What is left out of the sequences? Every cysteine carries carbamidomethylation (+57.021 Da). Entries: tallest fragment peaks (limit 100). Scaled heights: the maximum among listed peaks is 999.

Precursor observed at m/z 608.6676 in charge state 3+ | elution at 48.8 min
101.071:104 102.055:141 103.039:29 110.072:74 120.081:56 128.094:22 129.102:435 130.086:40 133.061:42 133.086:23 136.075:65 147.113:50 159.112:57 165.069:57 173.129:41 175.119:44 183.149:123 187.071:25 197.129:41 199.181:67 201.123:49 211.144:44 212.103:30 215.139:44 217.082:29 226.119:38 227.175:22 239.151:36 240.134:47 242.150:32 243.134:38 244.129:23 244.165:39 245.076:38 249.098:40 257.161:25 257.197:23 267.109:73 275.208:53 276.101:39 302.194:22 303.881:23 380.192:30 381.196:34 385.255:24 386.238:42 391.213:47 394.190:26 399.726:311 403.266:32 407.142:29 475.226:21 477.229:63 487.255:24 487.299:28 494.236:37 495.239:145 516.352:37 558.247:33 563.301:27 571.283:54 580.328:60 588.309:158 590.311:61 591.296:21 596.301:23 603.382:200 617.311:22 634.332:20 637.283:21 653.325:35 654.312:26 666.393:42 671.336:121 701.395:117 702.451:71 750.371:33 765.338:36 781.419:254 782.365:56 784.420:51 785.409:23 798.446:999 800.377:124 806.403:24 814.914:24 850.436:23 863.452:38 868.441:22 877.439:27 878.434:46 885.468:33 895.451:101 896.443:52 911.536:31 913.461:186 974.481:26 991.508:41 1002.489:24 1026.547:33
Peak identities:
m/z 133.061: y1
m/z 475.226: y4
m/z 588.309: y5
m/z 701.395: y6
m/z 798.446: y7
m/z 399.726: y7^2
m/z 911.536: y8
m/z 243.134: b2
m/z 671.336: b6
m/z 800.377: b7
m/z 913.461: b8
m/z 1026.547: b9
m/z 245.076: y2-NH3
m/z 571.283: y5-NH3
m/z 781.419: y7-NH3
m/z 391.213: y7-NH3^2
m/z 596.301: b5-H2O
m/z 653.325: b6-H2O
m/z 654.312: b6-NH3
m/z 782.365: b7-H2O
m/z 895.451: b8-H2O
m/z 896.443: b8-NH3
m/z 102.055: a1
m/z 215.139: a2
m/z 885.468: a8
m/z 183.149: int LP-CO
m/z 187.071: int GE
m/z 199.181: int LL-CO
m/z 211.144: int LP
m/z 227.175: int LL
m/z 666.393: int PILRGE
Candidate: ELKENGELLPILRGEN (confidence 99%)
Modified residues: none | Matched intensity: 51% | Bond coverage: 9 of 15 | Protein match: Glutaredoxin-3 (GLRX3, O76003) | Taxon: Homo sapiens | Neutral mass: 1822.981 Da | Residues the ladder does not order: E1-L2, K3-G6, R13-E15

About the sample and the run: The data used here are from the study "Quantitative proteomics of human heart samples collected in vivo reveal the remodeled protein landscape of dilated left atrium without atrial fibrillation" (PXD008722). Origin (species): Homo sapiens. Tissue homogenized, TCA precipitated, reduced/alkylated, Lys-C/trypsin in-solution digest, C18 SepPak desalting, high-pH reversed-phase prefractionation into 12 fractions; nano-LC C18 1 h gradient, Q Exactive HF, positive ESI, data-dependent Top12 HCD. The sample: material: right atrium biopsy; clinical group: mitral valve regurgitation; fraction: 1. Protease: trypsin. How were the ions fragmented? By HCD.